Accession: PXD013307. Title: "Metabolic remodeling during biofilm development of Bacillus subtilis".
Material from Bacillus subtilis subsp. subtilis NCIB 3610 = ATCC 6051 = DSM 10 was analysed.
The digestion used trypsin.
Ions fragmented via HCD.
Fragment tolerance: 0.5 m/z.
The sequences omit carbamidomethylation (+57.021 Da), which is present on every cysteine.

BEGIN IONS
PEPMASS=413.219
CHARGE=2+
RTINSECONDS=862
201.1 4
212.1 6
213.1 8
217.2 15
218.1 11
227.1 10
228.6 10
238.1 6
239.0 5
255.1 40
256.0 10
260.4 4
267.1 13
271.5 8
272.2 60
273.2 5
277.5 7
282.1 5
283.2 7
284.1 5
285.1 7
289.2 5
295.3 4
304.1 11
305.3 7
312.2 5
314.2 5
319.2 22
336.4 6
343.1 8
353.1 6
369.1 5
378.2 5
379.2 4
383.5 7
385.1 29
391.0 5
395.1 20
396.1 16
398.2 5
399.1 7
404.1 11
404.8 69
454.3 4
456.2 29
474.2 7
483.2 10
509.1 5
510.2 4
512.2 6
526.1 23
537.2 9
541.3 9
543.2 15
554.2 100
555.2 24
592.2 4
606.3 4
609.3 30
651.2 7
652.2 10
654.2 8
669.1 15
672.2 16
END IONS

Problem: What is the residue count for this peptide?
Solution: Its length is 7 residues.

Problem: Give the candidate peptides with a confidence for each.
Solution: RDPNAPR (99%)

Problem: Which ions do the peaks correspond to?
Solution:
554.2  y5
272.2  y2 or b2
255.1  b2-NH3 or y2-NH3
555.2  y5+i
669.1  y6
404.1  p-H2O^2
652.2  y6-NH3
483.2  b4
537.2  b5-NH3 or y5-NH3
343.1  y3
369.1  b3